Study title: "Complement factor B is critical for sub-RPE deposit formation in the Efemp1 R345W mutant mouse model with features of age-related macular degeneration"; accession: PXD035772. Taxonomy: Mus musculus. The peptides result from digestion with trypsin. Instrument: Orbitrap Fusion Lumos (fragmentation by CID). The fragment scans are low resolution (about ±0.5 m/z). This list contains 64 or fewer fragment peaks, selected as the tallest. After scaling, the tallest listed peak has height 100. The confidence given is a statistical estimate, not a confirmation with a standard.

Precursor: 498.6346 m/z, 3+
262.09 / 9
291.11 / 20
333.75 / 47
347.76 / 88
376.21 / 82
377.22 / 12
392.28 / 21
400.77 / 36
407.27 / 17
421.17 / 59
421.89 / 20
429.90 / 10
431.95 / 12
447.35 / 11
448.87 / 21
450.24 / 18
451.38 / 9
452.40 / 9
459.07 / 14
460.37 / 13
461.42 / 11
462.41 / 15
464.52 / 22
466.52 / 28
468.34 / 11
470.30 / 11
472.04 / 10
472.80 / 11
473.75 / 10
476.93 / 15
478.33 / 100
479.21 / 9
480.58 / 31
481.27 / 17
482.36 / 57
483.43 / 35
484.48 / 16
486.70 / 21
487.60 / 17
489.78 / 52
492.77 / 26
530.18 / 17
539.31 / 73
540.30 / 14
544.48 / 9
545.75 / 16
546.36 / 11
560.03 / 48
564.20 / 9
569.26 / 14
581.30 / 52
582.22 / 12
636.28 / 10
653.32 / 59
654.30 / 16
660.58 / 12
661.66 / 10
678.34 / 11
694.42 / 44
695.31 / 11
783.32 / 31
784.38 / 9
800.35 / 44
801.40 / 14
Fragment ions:
376.21	y1
539.31	y2
653.32	y3
800.35	y4
400.77	y4 2+
482.36	b2
581.30	b3
291.11	b3 2+
694.42	b4
347.76	b4 2+
421.17	b5 2+
478.33	b6 2+
560.03	b7 2+
636.28	y3-NH3
377.22	y1 M+1
540.30	y2 M+1
582.22	b3 M+1
654.30	y3 M+1
695.31	b4 M+1
801.40	y4 M+1
Sequence: (tmt)-VH(ox)VIFNYK(tmt)
ID confidence: 70%
Precursor neutral mass: 1492.882 Da